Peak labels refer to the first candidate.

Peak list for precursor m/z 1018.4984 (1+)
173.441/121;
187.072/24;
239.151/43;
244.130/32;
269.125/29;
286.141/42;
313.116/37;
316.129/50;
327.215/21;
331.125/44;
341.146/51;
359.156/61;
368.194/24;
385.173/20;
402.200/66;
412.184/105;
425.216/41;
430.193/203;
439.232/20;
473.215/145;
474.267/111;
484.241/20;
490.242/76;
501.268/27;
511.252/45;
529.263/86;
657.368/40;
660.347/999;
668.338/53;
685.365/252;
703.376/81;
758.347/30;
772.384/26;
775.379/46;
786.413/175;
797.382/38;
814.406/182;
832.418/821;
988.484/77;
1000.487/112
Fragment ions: [(490.242, "y3 +REW"), (660.347, "y5 +AV"), (775.379, "y6 +D"), (244.130, "b3 +SGV"), (359.156, "b4 +D"), (430.193, "b5 +A"), (529.263, "b6 +V"), (685.365, "b7 +R"), (814.406, "b8 +E"), (316.129, "y2-18"), (758.347, "y6-17"), (341.146, "b4-18"), (412.184, "b5-18"), (511.252, "b6-18"), (668.338, "b7-17"), (797.382, "b8-17"), (402.200, "a5"), (501.268, "a6"), (657.368, "a7"), (786.413, "a8"), (1000.487, "parent-18"), (187.072, "internal DA"), (286.141, "internal VDA"), (327.215, "internal AVR")]
Proposed peptides: {"SGVDAVREW": "confident"}
PTMs: none; Elemental formula: C44H67N13O15; Calculated monoisotopic mass: 1017.4880 Da; Explained intensity: 63%; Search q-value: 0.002; From protein: Epithelial sodium channel subunit alpha (SCNN1A, P37088); Protein positions: 243-251; Precursor neutral mass: 1017.491 Da; Residues the ladder does not order: S1-V3

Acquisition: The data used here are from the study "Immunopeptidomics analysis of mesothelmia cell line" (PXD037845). The sample was obtained from Homo sapiens. HLA class I immunopeptidome of a patient-derived epithelioid mesothelioma cell line, explored to find candidate tumor antigens (cancer testis antigens, endogenous retrovirus-derived and modified peptides) for vaccines. HLA-I peptides were immunoprecipitated from one cell line and fractionated into 10 pooled RP-HPLC fractions, each analysed by LC-MS/MS. The samples were not digested with a protease. Instrument = Orbitrap Fusion.